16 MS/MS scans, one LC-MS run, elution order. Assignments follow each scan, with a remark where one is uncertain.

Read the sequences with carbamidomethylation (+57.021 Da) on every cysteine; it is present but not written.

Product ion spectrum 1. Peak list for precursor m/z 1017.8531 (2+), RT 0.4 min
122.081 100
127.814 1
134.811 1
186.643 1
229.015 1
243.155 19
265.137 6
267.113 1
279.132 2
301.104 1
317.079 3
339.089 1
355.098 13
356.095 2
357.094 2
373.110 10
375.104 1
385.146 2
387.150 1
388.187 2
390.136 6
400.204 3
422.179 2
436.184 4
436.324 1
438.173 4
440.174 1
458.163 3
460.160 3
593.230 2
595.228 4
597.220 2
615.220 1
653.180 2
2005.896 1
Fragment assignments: nothing assigned
Sequence: no reliable match

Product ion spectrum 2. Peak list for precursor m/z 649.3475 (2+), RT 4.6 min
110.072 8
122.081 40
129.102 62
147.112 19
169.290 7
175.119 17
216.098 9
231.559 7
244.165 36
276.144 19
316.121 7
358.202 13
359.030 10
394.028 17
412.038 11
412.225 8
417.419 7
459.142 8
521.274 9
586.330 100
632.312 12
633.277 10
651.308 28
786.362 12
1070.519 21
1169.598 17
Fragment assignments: nothing assigned
Sequence: none found

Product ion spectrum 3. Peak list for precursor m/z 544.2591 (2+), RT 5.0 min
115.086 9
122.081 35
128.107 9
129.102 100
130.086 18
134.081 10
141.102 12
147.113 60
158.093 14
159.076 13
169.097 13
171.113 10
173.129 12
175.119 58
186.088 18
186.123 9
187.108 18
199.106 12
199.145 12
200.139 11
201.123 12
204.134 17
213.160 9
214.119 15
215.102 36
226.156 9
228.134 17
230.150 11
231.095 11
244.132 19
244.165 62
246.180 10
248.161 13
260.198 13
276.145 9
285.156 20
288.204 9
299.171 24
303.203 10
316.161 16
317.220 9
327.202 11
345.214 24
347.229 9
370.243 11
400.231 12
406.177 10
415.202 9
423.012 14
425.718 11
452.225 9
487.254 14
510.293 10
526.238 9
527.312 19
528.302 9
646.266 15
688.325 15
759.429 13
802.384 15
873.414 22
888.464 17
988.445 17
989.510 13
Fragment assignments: 175.119 [y1 +R], 400.231 [y3 +PQ], 487.254 [y4 +S], 688.325 [y6 +SN], 802.384 [y7 +N], 873.414 [y8 +A], 988.445 [y9 +D], 215.102 [b2 +VD], 158.093 [y1-NH3], 187.108 [a2]
Sequence: VDANSNSPQR, probability 0.95

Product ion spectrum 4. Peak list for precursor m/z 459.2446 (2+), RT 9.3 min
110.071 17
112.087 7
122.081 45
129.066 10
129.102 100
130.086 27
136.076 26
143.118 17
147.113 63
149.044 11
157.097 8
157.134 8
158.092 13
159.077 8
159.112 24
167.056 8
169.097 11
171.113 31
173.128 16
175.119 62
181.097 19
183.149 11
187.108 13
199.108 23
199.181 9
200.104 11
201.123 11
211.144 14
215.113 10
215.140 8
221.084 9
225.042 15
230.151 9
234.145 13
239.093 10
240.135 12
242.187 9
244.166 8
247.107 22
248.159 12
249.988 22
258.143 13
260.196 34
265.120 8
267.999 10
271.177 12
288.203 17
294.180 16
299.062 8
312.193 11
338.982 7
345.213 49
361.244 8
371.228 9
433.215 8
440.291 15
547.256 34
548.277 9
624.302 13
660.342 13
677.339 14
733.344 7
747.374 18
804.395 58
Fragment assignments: 175.119 [y1 +R], 433.215 [y4 +NSG], 547.256 [y5 +N], 660.342 [y6 +I], 747.374 [y7 +S], 804.395 [y8 +G], 171.113 [b2 +IG], 258.143 [b3 +S], 371.228 [b4 +I], 158.092 [y1-NH3], 215.113 [y2-NH3], 240.135 [b3-H2O], 143.118 [a2], 230.151 [a3], 112.087 [Imm-R-NH3]
Sequence: IGSINNSGR, probability 0.95

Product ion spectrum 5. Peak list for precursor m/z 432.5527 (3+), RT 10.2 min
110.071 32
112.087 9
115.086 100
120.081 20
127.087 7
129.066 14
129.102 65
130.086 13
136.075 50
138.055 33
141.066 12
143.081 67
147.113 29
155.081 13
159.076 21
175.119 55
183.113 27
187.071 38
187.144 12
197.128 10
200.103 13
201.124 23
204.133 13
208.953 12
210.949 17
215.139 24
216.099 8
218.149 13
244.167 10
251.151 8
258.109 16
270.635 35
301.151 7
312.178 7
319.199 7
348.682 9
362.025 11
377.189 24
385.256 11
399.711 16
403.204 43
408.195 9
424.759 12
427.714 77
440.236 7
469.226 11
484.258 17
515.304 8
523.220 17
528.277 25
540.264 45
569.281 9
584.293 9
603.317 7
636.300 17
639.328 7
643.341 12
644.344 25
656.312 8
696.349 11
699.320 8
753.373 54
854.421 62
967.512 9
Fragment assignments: 147.113 [y1 +K], 204.133 [y2 +G], 696.349 [y6], 348.682 [y6^2], 753.373 [y7 +G], 377.189 [y7^2], 854.421 [y8 +T], 427.714 [y8^2], 967.512 [y9 +L], 484.258 [y9^2], 129.102 [y1-H2O], 130.086 [y1-NH3], 136.075 [Imm-Y]
Sequence: SPGSLTGEYLSGK, probability 0.80; alternatively anything else, probability 0.20

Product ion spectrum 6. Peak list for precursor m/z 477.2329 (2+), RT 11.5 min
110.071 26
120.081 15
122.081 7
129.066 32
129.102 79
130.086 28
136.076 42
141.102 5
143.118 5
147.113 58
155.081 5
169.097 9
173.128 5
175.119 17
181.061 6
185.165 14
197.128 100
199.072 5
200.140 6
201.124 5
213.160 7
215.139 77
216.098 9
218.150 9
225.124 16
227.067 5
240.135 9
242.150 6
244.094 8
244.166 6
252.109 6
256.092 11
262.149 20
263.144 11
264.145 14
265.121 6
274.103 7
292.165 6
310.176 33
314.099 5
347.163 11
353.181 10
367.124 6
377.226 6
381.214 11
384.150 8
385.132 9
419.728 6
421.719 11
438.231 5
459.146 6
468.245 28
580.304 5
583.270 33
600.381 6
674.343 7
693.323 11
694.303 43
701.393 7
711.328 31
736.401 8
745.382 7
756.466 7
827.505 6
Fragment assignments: 147.113 [y1 +K], 310.176 [y2 +Y], 381.214 [y3 +A], 468.245 [y4 +S], 583.270 [y5 +D], 711.328 [y6 +Q], 129.102 [y1-H2O], 130.086 [y1-NH3], 292.165 [y2-H2O], 693.323 [y6-H2O], 694.303 [y6-NH3], 347.163 [y6-H2O^2], 225.124 [b2-H2O], 353.181 [b3-H2O], 215.139 [a2], 216.098 [int QD-CO], 242.150 [int IQ], 244.094 [int QD], 256.092 [int DSA-H2O], 274.103 [int DSA], 136.076 [Imm-Y]
Sequence: EIQDSAYK, probability 0.99

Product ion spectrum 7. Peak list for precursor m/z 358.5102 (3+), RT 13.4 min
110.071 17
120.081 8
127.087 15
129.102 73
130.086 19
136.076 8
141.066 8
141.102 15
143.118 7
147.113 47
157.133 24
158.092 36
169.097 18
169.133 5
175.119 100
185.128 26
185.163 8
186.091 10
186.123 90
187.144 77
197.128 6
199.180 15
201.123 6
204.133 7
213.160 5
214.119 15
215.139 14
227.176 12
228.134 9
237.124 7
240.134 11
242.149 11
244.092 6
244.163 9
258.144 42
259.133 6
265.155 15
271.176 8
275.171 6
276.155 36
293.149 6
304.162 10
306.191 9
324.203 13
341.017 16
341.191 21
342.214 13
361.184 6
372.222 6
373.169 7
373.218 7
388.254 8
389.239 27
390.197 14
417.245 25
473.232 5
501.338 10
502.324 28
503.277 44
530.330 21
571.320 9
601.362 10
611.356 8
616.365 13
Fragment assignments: nothing assigned
Sequence: no confident match

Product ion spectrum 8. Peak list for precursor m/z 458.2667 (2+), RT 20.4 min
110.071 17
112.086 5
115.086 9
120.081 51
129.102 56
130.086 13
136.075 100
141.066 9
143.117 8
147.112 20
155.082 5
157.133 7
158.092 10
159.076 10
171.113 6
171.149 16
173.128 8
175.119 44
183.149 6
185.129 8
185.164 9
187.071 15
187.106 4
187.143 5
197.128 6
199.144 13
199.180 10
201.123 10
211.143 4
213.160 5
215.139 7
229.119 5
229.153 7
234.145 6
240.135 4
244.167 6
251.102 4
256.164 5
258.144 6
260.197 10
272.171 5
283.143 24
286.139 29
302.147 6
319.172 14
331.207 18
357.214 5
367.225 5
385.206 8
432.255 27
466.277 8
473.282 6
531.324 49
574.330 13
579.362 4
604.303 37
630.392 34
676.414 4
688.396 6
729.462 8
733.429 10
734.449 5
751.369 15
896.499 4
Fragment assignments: 175.119 [y1 +R], 319.172 [y3 +GS], 432.255 [y4 +I], 531.324 [y5 +V], 630.392 [y6 +V], 729.462 [y7 +V], 187.071 [b2 +AD], 286.139 [b3 +V], 385.206 [b4 +V], 158.092 [y1-NH3], 302.147 [y3-NH3], 159.076 [a2], 258.144 [a3], 357.214 [a4], 112.086 [Imm-R-NH3]
Sequence: ADVVVIGSR, probability 0.95

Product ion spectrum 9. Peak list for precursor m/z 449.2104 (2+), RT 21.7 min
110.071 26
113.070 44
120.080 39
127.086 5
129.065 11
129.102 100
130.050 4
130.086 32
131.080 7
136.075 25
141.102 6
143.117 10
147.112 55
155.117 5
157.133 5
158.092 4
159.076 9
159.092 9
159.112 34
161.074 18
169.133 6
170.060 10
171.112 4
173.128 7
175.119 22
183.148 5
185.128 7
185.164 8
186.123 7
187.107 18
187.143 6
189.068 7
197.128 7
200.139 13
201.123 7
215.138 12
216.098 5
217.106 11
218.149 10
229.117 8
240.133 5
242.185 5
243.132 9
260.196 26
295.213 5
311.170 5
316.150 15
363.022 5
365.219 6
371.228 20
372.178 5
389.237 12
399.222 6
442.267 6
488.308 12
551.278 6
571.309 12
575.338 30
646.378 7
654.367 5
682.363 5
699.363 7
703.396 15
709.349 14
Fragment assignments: 147.112 [y1 +K], 218.149 [y2 +A], 365.219 [y3 +F], 551.278 [y5 +AD], 709.349 [y7 +SA], 189.068 [b2 +GM], 129.102 [y1-H2O], 130.086 [y1-NH3], 201.123 [y2-NH3], 161.074 [a2], 120.080 [Imm-F]
Sequence: GMSAADFAK, probability 0.80; alternatively anything else, probability 0.20
Apparently also in the isolation window: AKLEEAGASVELK, charge 3, m/z 448.92; its peaks: 200.139 [b2], 260.196 [y2], 389.237 [y3], 442.267 [b4], 488.308 [y4], 571.309 [b5], 575.338 [y5], 646.378 [y6], 699.363 [b7], 703.396 [y7]

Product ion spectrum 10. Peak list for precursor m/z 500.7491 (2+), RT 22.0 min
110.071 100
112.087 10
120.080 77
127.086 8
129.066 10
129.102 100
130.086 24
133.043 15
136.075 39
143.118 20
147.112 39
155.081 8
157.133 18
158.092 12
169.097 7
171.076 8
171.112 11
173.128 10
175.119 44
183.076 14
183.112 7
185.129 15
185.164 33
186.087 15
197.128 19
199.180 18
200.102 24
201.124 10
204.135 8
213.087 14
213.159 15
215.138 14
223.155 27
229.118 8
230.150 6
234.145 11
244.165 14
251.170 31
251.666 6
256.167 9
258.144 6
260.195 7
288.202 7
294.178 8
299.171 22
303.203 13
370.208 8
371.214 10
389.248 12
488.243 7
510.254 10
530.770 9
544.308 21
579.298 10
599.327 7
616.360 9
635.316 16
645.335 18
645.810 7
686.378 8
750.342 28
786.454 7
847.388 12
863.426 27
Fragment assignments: 175.119 [y1 +R], 389.248 [y3 +LT], 635.316 [y5 +MD], 750.342 [y6 +D], 863.426 [y7 +L], 158.092 [y1-NH3], 223.155 [a2], 110.071 [Imm-H], 112.087 [Imm-R-NH3]
Sequence: HLDMDLTR, probability 0.85; alternatively anything else, probability 0.15

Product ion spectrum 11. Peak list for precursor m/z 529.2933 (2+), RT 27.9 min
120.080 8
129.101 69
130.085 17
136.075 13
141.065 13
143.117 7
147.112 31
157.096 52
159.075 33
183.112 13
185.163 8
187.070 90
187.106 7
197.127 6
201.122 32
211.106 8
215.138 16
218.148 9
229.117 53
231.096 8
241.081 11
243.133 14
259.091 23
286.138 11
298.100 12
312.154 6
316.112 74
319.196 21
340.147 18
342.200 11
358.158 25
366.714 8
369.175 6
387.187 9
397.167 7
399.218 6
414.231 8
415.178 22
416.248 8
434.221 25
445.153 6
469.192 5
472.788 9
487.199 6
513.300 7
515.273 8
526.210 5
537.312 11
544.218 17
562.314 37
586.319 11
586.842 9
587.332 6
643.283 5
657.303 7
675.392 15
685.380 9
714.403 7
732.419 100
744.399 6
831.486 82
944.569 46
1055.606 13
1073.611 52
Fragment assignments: nothing assigned
Sequence: unknown

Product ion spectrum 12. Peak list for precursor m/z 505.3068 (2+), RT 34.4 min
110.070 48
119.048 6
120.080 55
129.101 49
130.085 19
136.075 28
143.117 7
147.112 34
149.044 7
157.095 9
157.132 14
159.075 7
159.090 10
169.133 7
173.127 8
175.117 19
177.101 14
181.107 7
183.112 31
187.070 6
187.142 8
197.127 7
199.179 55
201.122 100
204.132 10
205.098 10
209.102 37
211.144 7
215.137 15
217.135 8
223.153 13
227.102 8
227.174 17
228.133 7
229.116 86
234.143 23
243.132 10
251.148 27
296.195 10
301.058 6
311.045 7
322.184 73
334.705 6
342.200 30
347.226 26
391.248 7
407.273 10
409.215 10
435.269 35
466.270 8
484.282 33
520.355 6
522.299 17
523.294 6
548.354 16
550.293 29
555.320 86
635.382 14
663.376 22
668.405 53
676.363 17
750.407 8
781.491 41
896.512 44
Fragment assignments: 147.112 [y1 +K], 347.226 [y3 +SL], 896.512 [y8], 251.148 [b2 +IH], 322.184 [b3 +A], 435.269 [b4 +L], 548.354 [b5 +I], 663.376 [b6 +D], 750.407 [b7 +S], 129.101 [y1-H2O], 130.085 [y1-NH3], 223.153 [a2], 407.273 [a4], 520.355 [a5], 635.382 [a6], 110.070 [Imm-H]
Sequence: IHALIDSLK, probability 0.95
Apparently also in the isolation window: IDILIGTHK, charge 2, m/z 505.31; its peaks: 229.116 [b2], 342.200 [b3], 555.320 [y5], 668.405 [y6], 781.491 [y7]

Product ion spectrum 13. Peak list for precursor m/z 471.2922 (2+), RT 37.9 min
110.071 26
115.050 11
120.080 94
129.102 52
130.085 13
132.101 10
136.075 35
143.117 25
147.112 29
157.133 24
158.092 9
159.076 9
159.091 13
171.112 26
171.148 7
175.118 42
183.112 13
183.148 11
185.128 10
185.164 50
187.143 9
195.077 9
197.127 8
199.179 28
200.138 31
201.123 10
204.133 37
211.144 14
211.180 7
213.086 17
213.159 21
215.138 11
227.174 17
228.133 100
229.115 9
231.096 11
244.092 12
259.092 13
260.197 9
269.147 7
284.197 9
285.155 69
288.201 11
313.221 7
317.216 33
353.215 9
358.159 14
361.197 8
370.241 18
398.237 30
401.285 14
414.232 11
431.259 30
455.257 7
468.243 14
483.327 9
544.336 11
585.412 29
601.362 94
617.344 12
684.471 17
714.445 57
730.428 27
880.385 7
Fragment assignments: 147.112 [y1 +K], 204.133 [y2 +G], 317.216 [y3 +I], 431.259 [y4 +N], 544.336 [y5 +I], 601.362 [y6 +G], 714.445 [y7 +L], 115.050 [b2 +GG], 228.133 [b3 +I], 398.237 [b5 +LG], 129.102 [y1-H2O], 130.085 [y1-NH3], 414.232 [y4-NH3], 200.138 [a3], 370.241 [a5], 284.197 [int GIL], 285.155 [int GIN]
Sequence: GGILGINIGK, probability 0.99

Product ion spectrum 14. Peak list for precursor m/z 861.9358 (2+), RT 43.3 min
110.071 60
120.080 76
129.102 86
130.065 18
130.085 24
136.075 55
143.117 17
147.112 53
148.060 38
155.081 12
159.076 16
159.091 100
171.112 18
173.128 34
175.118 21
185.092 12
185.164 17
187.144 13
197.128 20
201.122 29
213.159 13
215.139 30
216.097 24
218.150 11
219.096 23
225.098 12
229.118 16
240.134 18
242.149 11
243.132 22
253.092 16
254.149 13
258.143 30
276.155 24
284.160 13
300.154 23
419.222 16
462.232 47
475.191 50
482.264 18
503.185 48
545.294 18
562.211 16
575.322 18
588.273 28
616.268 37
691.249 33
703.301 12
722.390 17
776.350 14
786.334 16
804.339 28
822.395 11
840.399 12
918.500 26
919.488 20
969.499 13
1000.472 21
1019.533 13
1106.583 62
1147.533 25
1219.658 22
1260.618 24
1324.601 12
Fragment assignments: 147.112 [y1 +K], 276.155 [y2 +E], 462.232 [y3 +W], 575.322 [y4 +L], 722.390 [y5 +F], 918.500 [y7 +PV], 1106.583 [y9 +ST], 1219.658 [y10 +I], 503.185 [b4], 616.268 [b5 +I], 703.301 [b6 +S], 804.339 [b7 +T], 1000.472 [b9 +PV], 1147.533 [b10 +F], 1260.618 [b11 +L], 129.102 [y1-H2O], 130.085 [y1-NH3], 258.143 [y2-H2O], 786.334 [b7-H2O], 475.191 [a4], 588.273 [a5], 776.350 [a7], 173.128 [int IS-CO], 197.128 [int PV], 201.122 [int IS], 225.098 [int DH-CO], 253.092 [int DH], 110.071 [Imm-H], 120.080 [Imm-F], 136.075 [Imm-Y], 159.091 [Imm-W]
Sequence: YSDHISTPVFLWEK as its M+1 isotope, probability 0.90

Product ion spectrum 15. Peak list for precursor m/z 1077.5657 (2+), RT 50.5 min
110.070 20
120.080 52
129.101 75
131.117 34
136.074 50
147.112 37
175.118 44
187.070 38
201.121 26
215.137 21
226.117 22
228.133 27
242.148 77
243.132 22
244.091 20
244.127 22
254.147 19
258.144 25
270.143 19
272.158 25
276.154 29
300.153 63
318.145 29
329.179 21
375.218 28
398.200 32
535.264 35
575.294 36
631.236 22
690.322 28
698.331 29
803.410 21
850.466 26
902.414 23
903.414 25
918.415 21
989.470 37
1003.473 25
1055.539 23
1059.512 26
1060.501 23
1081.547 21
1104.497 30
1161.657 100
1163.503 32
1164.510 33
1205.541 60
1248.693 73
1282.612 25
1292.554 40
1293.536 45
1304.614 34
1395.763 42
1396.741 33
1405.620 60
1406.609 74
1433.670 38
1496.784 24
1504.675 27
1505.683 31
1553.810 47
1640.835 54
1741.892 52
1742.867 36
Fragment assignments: 175.118 [y1 +R], 850.466 [y8], 1161.657 [y11 +PTL], 1248.693 [y12 +S], 1395.763 [y13 +F], 1496.784 [y14 +T], 1553.810 [y15 +G], 1640.835 [y16 +S], 1741.892 [y17 +T], 187.070 [b2 +EG], 300.153 [b3 +I], 272.158 [a3], 120.080 [Imm-F], 136.074 [Imm-Y]
Sequence: EGIITSGTFSPTLGYSIALAR, probability 0.90
Apparently also in the isolation window: IQSSLVLEQIAKEENIEVTDADIDAEVEK, charge 3, m/z 1076.89; its peaks: 147.112 [y1], 242.148 [b2], 276.154 [y2], 329.179 [b3], 375.218 [y3], 690.322 [y6], 803.410 [y7], 989.470 [y9], 1104.497 [y10], 1205.541 [y11], 1304.614 [y12]

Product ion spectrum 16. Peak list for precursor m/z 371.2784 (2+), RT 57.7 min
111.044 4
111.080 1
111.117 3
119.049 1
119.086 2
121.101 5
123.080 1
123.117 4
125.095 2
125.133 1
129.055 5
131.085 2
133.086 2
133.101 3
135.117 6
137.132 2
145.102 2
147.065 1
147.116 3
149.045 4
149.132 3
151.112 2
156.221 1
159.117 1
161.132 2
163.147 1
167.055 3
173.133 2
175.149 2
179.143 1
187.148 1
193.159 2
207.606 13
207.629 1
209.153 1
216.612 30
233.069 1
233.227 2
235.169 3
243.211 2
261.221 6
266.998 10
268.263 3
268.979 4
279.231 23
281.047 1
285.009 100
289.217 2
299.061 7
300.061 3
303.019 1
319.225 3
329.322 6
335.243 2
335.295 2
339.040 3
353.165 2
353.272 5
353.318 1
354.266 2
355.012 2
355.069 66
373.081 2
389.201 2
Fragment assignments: nothing assigned
Sequence: not identified

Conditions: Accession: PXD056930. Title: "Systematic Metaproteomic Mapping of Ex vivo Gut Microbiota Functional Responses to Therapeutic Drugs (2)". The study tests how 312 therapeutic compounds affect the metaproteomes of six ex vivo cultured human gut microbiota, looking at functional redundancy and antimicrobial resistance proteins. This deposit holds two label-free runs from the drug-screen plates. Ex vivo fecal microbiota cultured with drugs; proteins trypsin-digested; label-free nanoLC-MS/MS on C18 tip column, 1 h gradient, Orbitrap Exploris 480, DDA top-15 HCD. Recorded for this sample: organism: human gut metagenome; material: feces (ex vivo cultured gut microbiota). Digested with trypsin. These are HCD spectra acquired on Orbitrap Exploris 480.